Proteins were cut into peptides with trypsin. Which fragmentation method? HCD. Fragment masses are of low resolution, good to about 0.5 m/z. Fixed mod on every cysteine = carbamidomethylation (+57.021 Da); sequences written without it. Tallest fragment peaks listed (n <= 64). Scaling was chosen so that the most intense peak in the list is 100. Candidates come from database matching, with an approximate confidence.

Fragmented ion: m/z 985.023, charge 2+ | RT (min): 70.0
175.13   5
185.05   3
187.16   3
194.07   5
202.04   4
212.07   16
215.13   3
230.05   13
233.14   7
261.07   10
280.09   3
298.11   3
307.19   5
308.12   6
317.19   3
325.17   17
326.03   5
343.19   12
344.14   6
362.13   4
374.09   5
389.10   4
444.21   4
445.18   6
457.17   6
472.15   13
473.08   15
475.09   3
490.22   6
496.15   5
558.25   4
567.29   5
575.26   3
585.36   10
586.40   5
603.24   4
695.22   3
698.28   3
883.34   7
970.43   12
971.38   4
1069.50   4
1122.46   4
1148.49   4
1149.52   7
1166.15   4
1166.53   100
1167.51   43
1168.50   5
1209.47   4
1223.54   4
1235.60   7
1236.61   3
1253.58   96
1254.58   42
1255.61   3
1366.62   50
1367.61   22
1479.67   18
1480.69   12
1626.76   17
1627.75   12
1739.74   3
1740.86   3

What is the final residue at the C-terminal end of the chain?
R = arginine.

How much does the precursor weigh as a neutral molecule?
1968.031 Da, obtained as 2 × (m/z − 1.00728).

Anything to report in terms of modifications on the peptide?
No, none to report.

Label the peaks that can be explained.
y1 (175.13), a2 (202.04), b2-H2O (212.07), b2 (230.05), b3-H2O (325.17), b3 (343.19), b4-H2O (472.15), b4-NH3 (473.08), b4 (490.22), y4 (496.15), y5 (567.29), a5 (575.26), b5-H2O (585.36), b5 (603.24), y6 (695.22), b6-H2O (698.28), y8 (883.34), y9 (970.43), y9 iso1 (971.38), y11-H2O (1148.49), y11-NH3 (1149.52), y11 (1166.53), y11 iso1 (1167.51), y12-H2O (1235.60), y12 (1253.58), y12 iso1 (1254.58), y13 (1366.62), y13 iso1 (1367.61), y14 (1479.67), y14 iso1 (1480.69), y15 (1626.76), y15 iso1 (1627.75), y16 (1739.74), y16 iso1 (1740.86)

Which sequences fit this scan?
QTIFLLSPVSSTQAGTYR, probability 0.99

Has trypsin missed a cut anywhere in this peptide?
There are none.

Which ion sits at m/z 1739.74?
m/z 1739.74: y16, the last 16 residues (IFLLSPVSSTQAGTYR), charge 1+.

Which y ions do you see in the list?
y1, y4, y5, y6, y8, y9, y11, y12, y13, y14, y15 and y16.

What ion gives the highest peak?
m/z 1166.53 represents y11, namely the last 11 residues (PVSSTQAGTYR), charge 1+.